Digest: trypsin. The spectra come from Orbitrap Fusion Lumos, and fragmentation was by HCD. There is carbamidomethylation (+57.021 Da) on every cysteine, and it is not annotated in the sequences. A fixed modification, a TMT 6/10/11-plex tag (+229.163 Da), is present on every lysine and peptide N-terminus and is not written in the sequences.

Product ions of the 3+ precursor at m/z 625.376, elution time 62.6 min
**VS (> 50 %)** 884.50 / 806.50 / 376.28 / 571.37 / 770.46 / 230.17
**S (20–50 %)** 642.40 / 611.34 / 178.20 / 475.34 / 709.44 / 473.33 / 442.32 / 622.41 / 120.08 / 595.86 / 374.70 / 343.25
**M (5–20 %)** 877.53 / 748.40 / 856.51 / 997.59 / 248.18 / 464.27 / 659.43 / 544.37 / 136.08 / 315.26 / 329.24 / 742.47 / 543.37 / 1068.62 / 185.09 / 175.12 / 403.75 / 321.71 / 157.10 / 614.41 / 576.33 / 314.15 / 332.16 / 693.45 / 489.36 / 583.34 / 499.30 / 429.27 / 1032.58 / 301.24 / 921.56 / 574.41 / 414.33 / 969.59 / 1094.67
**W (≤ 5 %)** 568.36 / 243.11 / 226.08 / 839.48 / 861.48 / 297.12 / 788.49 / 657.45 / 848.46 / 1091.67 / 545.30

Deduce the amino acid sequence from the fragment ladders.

The neutral mass is 1873.106 Da for the 3+ precursor at m/z 625.376.

y series | from C-terminus | start H2O + H+ (19.018):
y1 376.28: +357.26 = K(+229.16)
y2 475.34: +99.06 = V
y3 622.41: +147.07 = F
y4 709.44: +87.03 = S
y5 806.50: +97.06 = P
y6 877.53: +71.03 = A
Step from the last y ion to MH+: 996.58 = a gap, not read here

b ladder from the N-terminus, baseline proton = 1.007:
b1 343.25: +342.24 = L/I with the terminal +229.16
b2 442.32: +99.07 = V
b3 571.37: +129.05 = E
b4 642.40: +71.03 = A
b5 770.46: +128.06 = Q
b6 884.50: +114.04 = N
b7 997.59: +113.09 = L/I
b8 1068.62: +71.03 = A

LVEAQNIAPSFVK, calculated mass 1873.108 Da, is the peptide that was matched. Caveat: nothing in these steps tells L from I.

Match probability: 99%
Assignments: 376.28 -> y1 | 475.34 -> y2 | 622.41 -> y3 | 709.44 -> y4 | 806.50 -> y5 | 403.75 -> y5++ | 877.53 -> y6 | 343.25 -> b1 | 442.32 -> b2 | 571.37 -> b3 | 642.40 -> b4 | 770.46 -> b5 | 884.50 -> b6 | 997.59 -> b7 | 1068.62 -> b8 | 788.49 -> y5-H2O | 315.26 -> a1 | 414.33 -> a2 | 543.37 -> a3 | 614.41 -> a4 | 742.47 -> a5 | 856.51 -> a6 | 969.59 -> a7 | 157.10 -> int. PS-CO | 185.09 -> int. PS | 243.11 -> int. QN | 314.15 -> int. PSF-H2O | 332.16 -> int. PSF | 120.08 -> Imm-F | 230.17 -> intact tag